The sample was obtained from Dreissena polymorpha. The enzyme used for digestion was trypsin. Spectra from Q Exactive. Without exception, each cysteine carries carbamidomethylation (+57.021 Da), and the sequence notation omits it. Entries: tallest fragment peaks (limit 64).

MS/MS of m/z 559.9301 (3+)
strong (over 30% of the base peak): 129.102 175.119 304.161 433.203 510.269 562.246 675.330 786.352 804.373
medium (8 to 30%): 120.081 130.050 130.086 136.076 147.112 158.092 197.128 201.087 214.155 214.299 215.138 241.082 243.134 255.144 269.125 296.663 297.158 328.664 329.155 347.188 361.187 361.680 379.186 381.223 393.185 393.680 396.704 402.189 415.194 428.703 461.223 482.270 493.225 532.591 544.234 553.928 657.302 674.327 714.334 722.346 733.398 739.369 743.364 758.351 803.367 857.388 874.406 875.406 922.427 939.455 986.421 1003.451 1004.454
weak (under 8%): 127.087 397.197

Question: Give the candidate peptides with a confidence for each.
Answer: QLREM(ox)EAELEEER (confident)

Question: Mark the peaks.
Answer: 158.092 y1-NH3 | 175.119 y1 | 201.087 int EA | 214.155 a2 | 215.138 int EL-CO | 243.134 int EL | 255.144 b4-H2O(2+) | 304.161 y2 | 328.664 b5-H2O(2+) | 329.155 b5-NH3(2+) | 381.223 b3-NH3 | 393.185 b6-H2O(2+) | 402.189 b6(2+) | 415.194 y3-H2O | 428.703 b7-H2O(2+) | 433.203 y3 | 493.225 b8-H2O(2+) | 510.269 b4-NH3 | 544.234 y4-H2O | 553.928 prec-H2O(3+) | 562.246 y4 | 657.302 b5-NH3 | 674.327 b5 | 675.330 y5 | 739.369 b6-CH4SO | 803.367 b6 | 804.373 y6 | 857.388 b7-NH3 | 874.406 b7 | 875.406 y7 | 939.455 b8-CH4SO | 986.421 b8-NH3 | 1003.451 b8 | 1004.454 y8

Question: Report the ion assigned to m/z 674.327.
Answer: The peak at m/z 674.327 is b5: the first 5 residues (QLREM), charge 1+.

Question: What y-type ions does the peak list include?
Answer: y1, y2, y3, y4, y5, y6, y7 and y8.